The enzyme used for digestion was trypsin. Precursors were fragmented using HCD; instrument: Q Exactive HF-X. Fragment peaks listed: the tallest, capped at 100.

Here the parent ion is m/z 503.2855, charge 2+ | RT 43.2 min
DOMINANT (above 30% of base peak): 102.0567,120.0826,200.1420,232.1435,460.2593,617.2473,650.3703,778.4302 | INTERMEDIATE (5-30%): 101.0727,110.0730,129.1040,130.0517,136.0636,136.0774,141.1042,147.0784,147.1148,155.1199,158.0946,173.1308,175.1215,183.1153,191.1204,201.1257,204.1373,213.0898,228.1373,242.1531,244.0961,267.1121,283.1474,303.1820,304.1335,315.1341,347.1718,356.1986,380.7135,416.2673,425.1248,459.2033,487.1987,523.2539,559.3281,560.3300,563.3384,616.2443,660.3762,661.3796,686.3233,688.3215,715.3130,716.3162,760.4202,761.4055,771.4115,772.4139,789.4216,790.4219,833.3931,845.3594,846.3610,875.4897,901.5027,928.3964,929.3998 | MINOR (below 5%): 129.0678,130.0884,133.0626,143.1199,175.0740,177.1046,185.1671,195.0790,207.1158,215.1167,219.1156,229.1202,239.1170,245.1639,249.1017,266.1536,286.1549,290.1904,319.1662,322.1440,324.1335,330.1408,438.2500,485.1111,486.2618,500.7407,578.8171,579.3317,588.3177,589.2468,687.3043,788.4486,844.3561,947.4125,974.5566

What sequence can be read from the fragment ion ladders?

The 2+ precursor at m/z 503.2855 corresponds to a neutral mass of 1004.556 Da.

y series, read from the C-terminus, starting from water plus a proton (19.018):
y1 175.1215: +156.1037 = R
y2 303.1820: +128.0605 = Q
y3 416.2673: +113.0853 = L/I
y4 563.3384: +147.0711 = F
y5 650.3703: +87.0319 = S
y6 778.4302: +128.0599 = Q
Delta (MH+ - last y): 227.13 = maybe A + R, or L/I + N, or Q + V; order not shown

In the b series, reading runs from the N-terminus and begins at a proton (1.007):
b2 228.1373: +227.1300 = maybe A + R, or L/I + N, or Q + V; order not shown
b3 356.1986: +128.0613 = Q

Together the steps give (227.1300 Da)QSFLQR, with each open stretch written as its mass. L stands for leucine or isoleucine, which have the same mass.

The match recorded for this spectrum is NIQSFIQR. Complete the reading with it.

NI weighs 227.127, for the gap of 227.1300.
Whole peptide: calculated 1004.540 Da, measured 1004.556.

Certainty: 99%
Peak labels: immonium Q at 101.0727, immonium F at 120.0826, y1-NH3 at 158.0946, y1 at 175.1215, a2 at 200.1420, b2 at 228.1373, y2-NH3 at 286.1549, y2 at 303.1820, b3 at 356.1986, y6-H2O++ at 380.7135, y3 at 416.2673, y4 at 563.3384, y5 at 650.3703, y6-H2O at 760.4202, y6-NH3 at 761.4055, y6 at 778.4302
Further peaks fit a co-eluting peptide: HEGYEVETVLDGR, 3+, precursor 501.91. Ions: y2 at 232.1435, b2 at 267.1121, b3 at 324.1335, y3 at 347.1718, y4 at 460.2593, b4 at 487.1987, y5 at 559.3281, b5 at 616.2443, y6 at 660.3762, b6 at 715.3130, y7 at 789.4216, b7 at 844.3561